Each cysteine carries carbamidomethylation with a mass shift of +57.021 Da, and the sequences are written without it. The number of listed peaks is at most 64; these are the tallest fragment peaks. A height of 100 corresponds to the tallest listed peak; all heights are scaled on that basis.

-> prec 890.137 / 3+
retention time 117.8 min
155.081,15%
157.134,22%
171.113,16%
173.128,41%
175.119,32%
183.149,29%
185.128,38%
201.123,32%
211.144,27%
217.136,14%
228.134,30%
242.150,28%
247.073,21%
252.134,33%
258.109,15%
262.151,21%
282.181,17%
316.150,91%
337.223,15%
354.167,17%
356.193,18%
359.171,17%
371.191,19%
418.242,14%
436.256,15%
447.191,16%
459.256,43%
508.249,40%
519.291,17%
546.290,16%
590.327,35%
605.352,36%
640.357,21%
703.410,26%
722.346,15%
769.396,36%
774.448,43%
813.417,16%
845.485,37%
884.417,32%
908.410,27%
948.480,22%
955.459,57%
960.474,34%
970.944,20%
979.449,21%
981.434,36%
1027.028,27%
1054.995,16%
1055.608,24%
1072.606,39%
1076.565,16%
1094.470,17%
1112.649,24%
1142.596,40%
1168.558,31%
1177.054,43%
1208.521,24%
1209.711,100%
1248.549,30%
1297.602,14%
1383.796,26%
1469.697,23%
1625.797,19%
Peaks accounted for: y1 (175.119), y2 (262.151), y4 (418.242), y5 (519.291), y6 (590.327), y7 (703.410), y8 (774.448), y9 (845.485), y11 (1055.608), y12 (1112.649), y13 (1209.711), y13^2+ (605.352), b2 (171.113), b10 (960.474), b9-18 (813.417), GVA internal (228.134), PGP internal (252.134), PLA internal (282.181), PGPLA internal (436.256)
Candidate: IGVASGQAFEPATETPGPLAALATGVSR
P(correct): 0.90
Modifications: none; Formula: C117H190N32O39; Theoretical neutral mass: 2667.3868 Da; Explained intensity: 32%; Bonds covered: 13 of 27; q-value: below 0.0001; From protein: Zinc metalloprotease (SPO1668, Q5LSU8); Residues: 313-340
Likely interfering peptide: SLDMMLGALNCPFGTGHMGVTAENVADEHQISR [z=4] - b2 (201.123), b3 (316.150), b4 (447.191), y5 (640.357), y6 (769.396), y8 (955.459), y13 (1469.697), y15 (1625.797)

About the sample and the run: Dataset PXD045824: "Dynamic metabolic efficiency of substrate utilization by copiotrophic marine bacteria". Species in the dataset: Alteromonas macleodii and Ruegeria pomeroyi DSS-3. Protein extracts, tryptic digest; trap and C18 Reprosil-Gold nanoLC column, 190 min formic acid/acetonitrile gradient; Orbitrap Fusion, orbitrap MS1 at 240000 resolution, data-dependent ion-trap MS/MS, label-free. Sample conditions: strain: DSS-3; material: cells; medium: glucose + acetate. Enzymatic digestion was performed using trypsin. Spectrometer: Orbitrap Fusion.